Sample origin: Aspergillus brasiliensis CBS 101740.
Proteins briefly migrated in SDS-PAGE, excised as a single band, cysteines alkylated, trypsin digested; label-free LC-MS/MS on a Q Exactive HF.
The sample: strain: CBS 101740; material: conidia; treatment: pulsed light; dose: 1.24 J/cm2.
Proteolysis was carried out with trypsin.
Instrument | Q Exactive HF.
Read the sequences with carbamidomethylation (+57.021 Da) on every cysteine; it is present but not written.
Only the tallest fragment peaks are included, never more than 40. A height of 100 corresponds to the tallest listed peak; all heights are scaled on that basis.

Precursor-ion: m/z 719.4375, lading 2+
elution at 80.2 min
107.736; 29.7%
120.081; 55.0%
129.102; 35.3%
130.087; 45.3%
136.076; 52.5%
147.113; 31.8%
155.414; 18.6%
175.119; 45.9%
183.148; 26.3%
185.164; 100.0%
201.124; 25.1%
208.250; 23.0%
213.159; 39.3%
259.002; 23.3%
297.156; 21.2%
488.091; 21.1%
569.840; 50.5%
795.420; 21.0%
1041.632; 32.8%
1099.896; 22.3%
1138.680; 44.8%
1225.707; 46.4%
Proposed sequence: VISPAQQLLEVIK
Conf.: highly likely
Elemental formula: C66H116N16O19; Precursor mass error: +0.1 ppm; Share of listed intensity explained: 58%; Backbone bonds with an ion: 4 of 12; Organism: Aspergillus brasiliensis; Observed mass: 1436.860 Da; Order taken from the database: V1-I2, A5-I12
Matched peaks:
147.113 y1
1041.632 y9
1138.680 y10
569.840 y10++
1225.707 y11
213.159 b2
129.102 y1-H2O
130.087 y1-NH3
185.164 a2
201.124 int. IS
297.156 int. PAQ